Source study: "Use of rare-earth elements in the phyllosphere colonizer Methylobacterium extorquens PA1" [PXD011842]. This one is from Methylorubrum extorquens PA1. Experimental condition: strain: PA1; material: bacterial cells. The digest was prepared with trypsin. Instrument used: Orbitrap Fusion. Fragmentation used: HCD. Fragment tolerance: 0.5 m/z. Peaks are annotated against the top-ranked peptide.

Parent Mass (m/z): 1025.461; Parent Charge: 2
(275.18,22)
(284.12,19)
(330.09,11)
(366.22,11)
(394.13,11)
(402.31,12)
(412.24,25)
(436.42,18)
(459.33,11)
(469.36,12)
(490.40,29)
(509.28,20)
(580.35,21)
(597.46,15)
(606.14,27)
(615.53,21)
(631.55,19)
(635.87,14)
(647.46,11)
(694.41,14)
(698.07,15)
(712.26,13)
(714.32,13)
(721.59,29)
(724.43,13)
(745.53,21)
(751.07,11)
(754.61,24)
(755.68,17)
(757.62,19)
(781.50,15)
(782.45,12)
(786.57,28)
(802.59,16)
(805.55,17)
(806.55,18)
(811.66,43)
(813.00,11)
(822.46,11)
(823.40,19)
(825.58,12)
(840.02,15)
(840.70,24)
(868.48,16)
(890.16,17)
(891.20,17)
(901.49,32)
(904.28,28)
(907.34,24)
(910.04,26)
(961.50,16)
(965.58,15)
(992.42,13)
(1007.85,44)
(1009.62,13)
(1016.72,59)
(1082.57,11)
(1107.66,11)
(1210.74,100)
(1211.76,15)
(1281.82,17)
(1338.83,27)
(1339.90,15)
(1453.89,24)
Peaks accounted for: 275.18 y3 +GAK, 490.40 y5 +SQ, 724.43 y7 +AY, 781.50 y8 +G, 1210.74 y13, 606.14 y13 2+, 1281.82 y14 +A, 1338.83 y15 +G, 1453.89 y16 +N(deam), 811.66 y18 2+ +PA, 840.02 y19 2+ +G, 904.28 y21 2+ +AG, 597.46 b7, 712.26 b8 +N(deam), 840.70 b10 +GA, 1009.62 y11-NH3, 412.24 b5-NH3, 509.28 b6-NH3, 580.35 b7-NH3, 694.41 b8-H2O, 822.46 b10-H2O, 823.40 b10-NH3, 1107.66 b13-H2O, 1016.72 parent-H2O 2+, 1211.76 y13 13C, 1339.90 y15 13C
Shortlist:
1) QDAGGPAN(deam)GAPSTSGGAYSQGAK (98%)
Modified residues: deamidation on N8
Molecular formula: C83H128N26O35
Matched intensity: 49%
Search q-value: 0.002
Neutral mass: 2048.907 Da
Order taken from the database: Q1-D2, A3-G4, P6-A7, P11-G15, A17-Y18, S19-Q20, G21-K23